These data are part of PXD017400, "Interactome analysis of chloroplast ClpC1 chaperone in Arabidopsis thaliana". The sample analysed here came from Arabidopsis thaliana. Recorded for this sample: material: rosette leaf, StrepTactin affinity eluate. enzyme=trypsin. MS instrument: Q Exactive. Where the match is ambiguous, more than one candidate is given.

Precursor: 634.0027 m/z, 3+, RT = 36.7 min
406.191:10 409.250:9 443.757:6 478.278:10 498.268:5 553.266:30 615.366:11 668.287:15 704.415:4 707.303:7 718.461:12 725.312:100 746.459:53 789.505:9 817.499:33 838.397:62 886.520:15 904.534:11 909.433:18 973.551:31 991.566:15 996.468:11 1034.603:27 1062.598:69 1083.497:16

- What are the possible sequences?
  LRLYSIASSAIGDFGDSK
Certainty: 0.99

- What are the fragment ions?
  y4 (406.191); y5 +F (553.266); y6 +D (668.287); y7 +G (725.312); y8 +I (838.397); y9 +A (909.433); y10 +S (996.468); y11 +S (1083.497); b6 (746.459); b7 +A (817.499); b7++ (409.250); b8 +S (904.534); b9 +S (991.566); b10 +A (1062.598); y7-H2O (707.303); b5-H2O (615.366); b8-H2O (886.520); b8-H2O++ (443.757); b9-H2O (973.551); a6 (718.461); a7 (789.505); a10 (1034.603)

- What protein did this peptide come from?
  Ferredoxin--NADP reductase, leaf isozyme 1, chloroplastic (LFNR1, Q9FKW6), residues 138 to 155; the same sequence is also encoded elsewhere (other genes: 4).

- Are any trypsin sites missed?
  Total missed: 1 (after R2).